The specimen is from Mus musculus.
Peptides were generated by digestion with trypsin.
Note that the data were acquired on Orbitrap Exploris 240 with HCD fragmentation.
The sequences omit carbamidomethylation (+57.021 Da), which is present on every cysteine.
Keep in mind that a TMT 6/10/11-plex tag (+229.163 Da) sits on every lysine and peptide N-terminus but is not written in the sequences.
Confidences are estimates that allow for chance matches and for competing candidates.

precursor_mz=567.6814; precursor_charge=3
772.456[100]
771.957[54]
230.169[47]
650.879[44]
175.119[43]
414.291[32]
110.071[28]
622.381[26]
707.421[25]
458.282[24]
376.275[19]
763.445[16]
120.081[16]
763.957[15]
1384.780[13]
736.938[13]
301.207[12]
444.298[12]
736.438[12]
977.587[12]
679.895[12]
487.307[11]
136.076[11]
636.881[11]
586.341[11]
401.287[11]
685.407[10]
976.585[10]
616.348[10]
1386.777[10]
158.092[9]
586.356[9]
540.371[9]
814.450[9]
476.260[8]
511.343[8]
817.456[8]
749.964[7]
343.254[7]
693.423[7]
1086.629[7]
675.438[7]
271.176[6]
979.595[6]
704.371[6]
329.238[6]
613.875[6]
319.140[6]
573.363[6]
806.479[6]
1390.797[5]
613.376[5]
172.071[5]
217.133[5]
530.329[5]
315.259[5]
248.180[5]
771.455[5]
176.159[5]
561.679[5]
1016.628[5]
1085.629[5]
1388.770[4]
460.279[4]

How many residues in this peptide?
10 amino acid residues.

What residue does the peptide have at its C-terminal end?
Arginine (R).

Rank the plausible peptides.
LDQVEKELLR
Estimated probability: 99%

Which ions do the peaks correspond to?
230.169: whole tag
650.879: b7++
175.119: y1
622.381: y8++
707.421: b8++
458.282: b2
763.957: b9++
444.298: y5++
679.895: y9++
586.341: b3
401.287: y3
685.407: b4
616.348: EKE internal
158.092: y1-NH3
586.356: b6++
814.450: b5
343.254: b1
271.176: y2-NH3
613.875: y8-H2O++ isotope
613.376: y8-H2O++
530.329: y4
315.259: a1
561.679: parent-H2O+++
1016.628: y6

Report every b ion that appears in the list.
b1, b2, b3, b4, b5, b6, b7, b8 and b9.

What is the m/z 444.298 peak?
m/z 444.298 is assigned as y5++, that is, the last 5 residues (KELLR), charge 2+.

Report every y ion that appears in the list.
y1, y3, y4, y5, y6, y8 and y9.